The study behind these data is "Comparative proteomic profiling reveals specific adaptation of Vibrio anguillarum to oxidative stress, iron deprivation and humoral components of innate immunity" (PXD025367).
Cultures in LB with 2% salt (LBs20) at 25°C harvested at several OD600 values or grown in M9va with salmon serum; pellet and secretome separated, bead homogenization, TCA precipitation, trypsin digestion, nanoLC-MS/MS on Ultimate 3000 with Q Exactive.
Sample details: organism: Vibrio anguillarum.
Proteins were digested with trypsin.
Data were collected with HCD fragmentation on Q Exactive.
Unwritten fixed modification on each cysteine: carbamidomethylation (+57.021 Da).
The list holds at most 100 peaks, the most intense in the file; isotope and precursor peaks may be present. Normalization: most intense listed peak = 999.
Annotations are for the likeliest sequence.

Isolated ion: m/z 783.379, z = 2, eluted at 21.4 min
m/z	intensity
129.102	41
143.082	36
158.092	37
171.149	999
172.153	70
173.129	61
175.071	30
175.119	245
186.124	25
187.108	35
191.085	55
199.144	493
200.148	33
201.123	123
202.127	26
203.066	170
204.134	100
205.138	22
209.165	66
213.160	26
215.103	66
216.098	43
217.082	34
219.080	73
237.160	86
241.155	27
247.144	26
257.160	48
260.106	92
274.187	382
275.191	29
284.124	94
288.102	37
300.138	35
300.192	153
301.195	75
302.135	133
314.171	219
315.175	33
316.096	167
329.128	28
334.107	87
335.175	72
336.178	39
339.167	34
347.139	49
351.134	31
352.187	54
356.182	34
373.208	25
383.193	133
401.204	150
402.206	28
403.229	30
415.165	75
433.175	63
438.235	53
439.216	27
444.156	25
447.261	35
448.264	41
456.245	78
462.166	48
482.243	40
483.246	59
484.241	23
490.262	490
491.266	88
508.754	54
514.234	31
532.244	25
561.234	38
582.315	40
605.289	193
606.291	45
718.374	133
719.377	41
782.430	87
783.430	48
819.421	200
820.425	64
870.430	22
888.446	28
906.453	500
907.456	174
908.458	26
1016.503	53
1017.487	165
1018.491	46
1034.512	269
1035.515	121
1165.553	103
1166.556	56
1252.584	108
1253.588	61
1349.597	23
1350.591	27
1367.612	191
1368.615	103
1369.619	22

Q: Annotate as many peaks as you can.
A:
175.119: y1
274.187: y2
403.229: y3
490.262: y4
605.289: y5
718.374: y6
819.421: y7
906.453: y8
1034.512: y9
1165.553: y10
1252.584: y11
1367.612: y12
199.144: b2
314.171: b3
401.204: b4
532.244: b5
158.092: y1-NH3
257.160: y2-NH3
888.446: y8-H2O
1016.503: y9-H2O
1017.487: y9-NH3
508.754: y9-H2O++
1349.597: y12-H2O
1350.591: y12-NH3
383.193: b4-H2O
514.234: b5-H2O
171.149: a2
373.208: a4
175.071: internal DS-CO
187.108: internal VD-CO
191.085: internal SM-CO
203.066: internal DS
215.103: internal VD
216.098: internal QS
217.082: internal SE
219.080: internal SM
260.106: internal MQ
284.124: internal VDS-H2O
302.135: internal VDS
316.096: internal DSM-H2O
329.128: internal SMQ-H2O
334.107: internal DSM
347.139: internal SMQ
433.175: internal VDSM
462.166: internal DSMQ
172.153: a2 isotope
200.148: b2 isotope
275.191: y2 isotope
315.175: b3 isotope
402.206: b4 isotope
491.266: y4 isotope
606.291: y5 isotope
719.377: y6 isotope
820.425: y7 isotope
907.456: y8 isotope
908.458: y8 2nd isotope
1018.491: y9-NH3 isotope
1035.515: y9 isotope
1166.556: y10 isotope
1253.588: y11 isotope
1368.615: y12 isotope
1369.619: y12 2nd isotope

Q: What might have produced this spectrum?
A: VVDSMQSTLDSEVR
Confidence: confident

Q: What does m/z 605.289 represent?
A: m/z: 605.289 | Ion: y5 | Description: the last 5 residues (DSEVR), charge 1+

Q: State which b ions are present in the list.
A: b2, b3, b4 and b5.

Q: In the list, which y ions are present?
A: y1, y2, y3, y4, y5, y6, y7, y8, y9, y10, y11 and y12.